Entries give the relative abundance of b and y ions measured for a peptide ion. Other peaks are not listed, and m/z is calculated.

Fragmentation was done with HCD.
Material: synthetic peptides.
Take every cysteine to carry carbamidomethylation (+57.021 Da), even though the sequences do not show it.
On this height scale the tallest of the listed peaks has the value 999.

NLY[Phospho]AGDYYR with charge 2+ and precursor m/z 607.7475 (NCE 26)
175.119 100 y1+
228.134 300 b2+
338.182 50 y2+
471.164 130 b3+
501.246 120 y3+
542.201 40 b4+
550.726 300 y8++
616.273 30 y4+
673.294 300 y5+
744.331 529 y6+
987.361 999 y7+

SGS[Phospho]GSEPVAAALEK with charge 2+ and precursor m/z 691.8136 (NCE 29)
145.061 40 b2+
147.113 110 y1+
276.155 60 y2+
312.059 40 b3+
351.213 20 y7++
389.239 70 y3+
399.740 30 y8++
456.113 30 b5+
460.277 100 y4+
531.314 90 y5+
585.155 30 b6+
602.351 150 y6+
701.419 40 y7+
798.472 999 y8+
927.515 190 y9+
1014.547 110 y10+
1071.568 70 y11+

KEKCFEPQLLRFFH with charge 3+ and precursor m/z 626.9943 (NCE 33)
156.077 999 y1+
258.145 70 b2+
303.145 80 y2+
386.240 40 b3+
411.694 30 b6++
416.745 20 y6++
450.214 40 y3+
460.221 30 b7++
480.774 10 y7++
524.250 30 b8++
529.301 210 y8++
546.270 20 b4+
593.822 10 y9++
606.315 80 y4+
667.356 20 y10++
693.339 20 b5+
715.385 30 b11++
719.399 140 y5+
747.372 50 y11++
788.919 20 b12++
811.419 70 y12++
822.381 80 b6+
832.483 150 y6+
862.453 70 b13++
875.940 30 y13++
960.541 50 y7+
1057.594 210 y8+
1186.637 30 y9+
1333.705 20 y10+

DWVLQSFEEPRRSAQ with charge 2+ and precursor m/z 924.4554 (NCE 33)
147.076 70 y1+
302.114 749 b2+
401.182 490 b3+
422.225 50 y7++
461.247 70 y4+
486.746 10 y8++
514.266 100 b4+
560.281 30 y9++
603.797 50 y10++
642.325 20 b5+
667.826 40 y11++
714.401 280 y6+
724.368 110 y12++
729.357 40 b6+
772.386 40 b12++
773.902 80 y13++
815.902 40 b13++
843.443 80 y7+
851.421 70 b14++
866.942 999 y14++
972.486 20 y8+
1005.468 10 b8+
1119.554 30 y9+
1206.586 50 y10+
1334.645 20 y11+
1447.729 10 y12+

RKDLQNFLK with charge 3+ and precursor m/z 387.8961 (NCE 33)
147.113 999 y1+
200.619 220 b3++
204.136 30 y3++
257.161 130 b4++
260.197 440 y2+
261.158 30 y4++
285.203 80 b2+
321.190 70 b5++
400.230 739 b3+
407.265 170 y3+
451.746 90 b7++
513.314 130 b4+
521.308 250 y4+
641.373 190 b5+
649.367 70 y5+
755.416 230 b6+
902.484 70 b7+

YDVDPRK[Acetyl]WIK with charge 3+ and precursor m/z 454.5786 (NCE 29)
147.113 70 y1+
260.197 20 y2+
279.098 160 b2+
378.166 20 b3+
435.271 999 y6++
492.785 10 y7++
493.193 40 b4+
542.319 40 y8++
599.833 150 y9++
869.536 20 y6+

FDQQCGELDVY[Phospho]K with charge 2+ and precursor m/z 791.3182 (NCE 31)
147.113 200 y1+
263.103 230 b2+
390.142 999 y2+
391.161 310 b3+
489.211 420 y3+
519.220 150 b4+
532.212 90 y8++
604.238 569 y4+
717.322 440 y5+
846.365 50 y6+
903.386 549 y7+
1063.417 509 y8+
1435.524 50 b11+

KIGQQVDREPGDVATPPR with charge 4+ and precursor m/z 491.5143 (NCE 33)
175.119 170 y1+
185.116 150 y3++
235.640 60 y4++
242.186 30 b2+
272.172 130 y2+
352.193 50 b9+++
369.224 589 y3+
427.266 20 b4+
463.264 10 b8++
470.272 390 y4+
527.786 60 b9++
532.278 10 b15+++
541.309 230 y5+
555.325 30 b5+
604.823 40 b11++
640.378 10 y6+
655.328 30 y12++
662.336 999 b12++
711.870 190 b13++
747.389 80 b14++

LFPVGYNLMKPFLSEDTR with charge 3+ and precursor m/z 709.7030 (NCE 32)
175.119 40 y1+
261.160 170 b2+
276.167 769 y2+
358.213 50 b3+
391.194 70 y3+
482.740 150 y8++
520.236 30 y4+
546.788 60 y9++
607.268 180 y5+
612.308 30 y10++
668.850 30 y11++
720.352 150 y6+
725.872 80 y12++
807.403 40 y13++
835.914 470 y14++
867.421 100 y7+
885.448 200 y15++
926.471 20 b16++
933.975 450 y16++
964.473 999 y8+
1007.509 10 y17++
1092.568 200 y9+
1223.609 160 y10+
1336.693 50 y11+
1450.736 40 y12+
1670.821 10 y14+

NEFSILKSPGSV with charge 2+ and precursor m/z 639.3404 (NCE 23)
118.086 50 y1+
205.118 80 y2+
244.093 859 b2+
359.193 370 y4+
391.161 579 b3+
400.747 20 y8++
446.225 210 y5+
478.193 240 b4+
517.798 120 y10++
537.285 10 b10++
574.320 599 y6+
580.801 120 b11++
582.319 20 y11++
591.277 120 b5+
687.404 999 y7+
704.361 150 b6+
800.488 380 y8+
832.456 40 b7+
887.520 869 y9+
919.488 230 b8+
1034.588 749 y10+
1073.563 70 b10+
1160.595 50 b11+

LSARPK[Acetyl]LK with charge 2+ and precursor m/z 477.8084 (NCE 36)
147.113 410 y1+
201.123 160 b2+
260.197 100 y2+
348.214 160 b6++
377.750 40 y6++
404.756 10 b7++
421.266 280 y7++
428.262 200 b4+
430.302 30 y3+
525.314 30 b5+
527.355 240 y4+
683.456 70 y5+
695.420 579 b6+
754.493 360 y6+
808.504 280 b7+
841.525 999 y7+